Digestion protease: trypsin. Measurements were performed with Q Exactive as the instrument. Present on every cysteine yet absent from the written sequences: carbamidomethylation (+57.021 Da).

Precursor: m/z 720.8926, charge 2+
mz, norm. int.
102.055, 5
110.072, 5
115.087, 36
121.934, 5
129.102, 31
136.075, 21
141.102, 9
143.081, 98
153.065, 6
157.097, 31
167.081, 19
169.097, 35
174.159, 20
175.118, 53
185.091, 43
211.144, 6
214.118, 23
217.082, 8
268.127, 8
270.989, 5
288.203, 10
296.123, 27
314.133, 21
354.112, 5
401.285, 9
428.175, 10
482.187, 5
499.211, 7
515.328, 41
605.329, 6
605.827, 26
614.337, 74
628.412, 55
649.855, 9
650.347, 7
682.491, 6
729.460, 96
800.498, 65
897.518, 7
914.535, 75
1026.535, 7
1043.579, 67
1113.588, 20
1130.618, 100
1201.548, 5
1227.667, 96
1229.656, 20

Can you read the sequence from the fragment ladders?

Given a precursor m/z of 720.8926 and a charge of 2+, the neutral mass equals 1439.771 Da.

y series | from C-terminus | start H2O + H+ (19.018):
y1 175.118: +156.100 = R
y2 288.203: +113.085 = L/I
y3 401.285: +113.082 = L/I
y4 515.328: +114.043 = N
y5 628.412: +113.084 = L/I
y6 729.460: +101.048 = T
y7 800.498: +71.038 = A
y8 914.535: +114.037 = N
y9 1043.579: +129.044 = E
y10 1130.618: +87.039 = S
y11 1227.667: +97.049 = P
Going from the last y ion to the whole peptide (MH+): 213.11 = a mass that would fit G + R, or N + V

We read the b series from the N-terminus, starting from a proton (1.007):
b2 143.081: +142.074 = a gap consistent with A + A
b3 214.118: +71.037 = A

These steps get as far as {142.074}APSENATLNLLR, leaving the gaps open. L is written for L/I.

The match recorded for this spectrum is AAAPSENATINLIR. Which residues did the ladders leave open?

Gap 142.074 -> AA (142.074)
Calculated mass 1439.773 Da; observed 1439.771 Da.

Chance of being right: 0.99
Matched peaks: 175.12: y1 +R, 288.20: y2 +I, 401.29: y3 +L, 515.33: y4 +N, 628.41: y5 +I, 729.46: y6 +T, 800.50: y7 +A, 914.54: y8 +N, 1043.58: y9 +E, 1130.62: y10 +S, 1227.67: y11 +P, 614.34: y11²⁺, 649.86: y12²⁺ +A, 143.08: b2 +AA, 214.12: b3 +A, 897.52: y8-NH3, 1113.59: y10-NH3, 605.33: y11-H2O²⁺, 605.83: y11-NH3²⁺, 115.09: a2, 141.10: internal AP-CO, 157.10: internal PS-CO, 167.08: internal PS-H2O, 169.10: internal AP, 185.09: internal PS, 217.08: internal SE, 296.12: internal PSE-H2O, 314.13: internal PSE, 428.18: internal PSEN, 499.21: internal PSENA, 102.06: imm E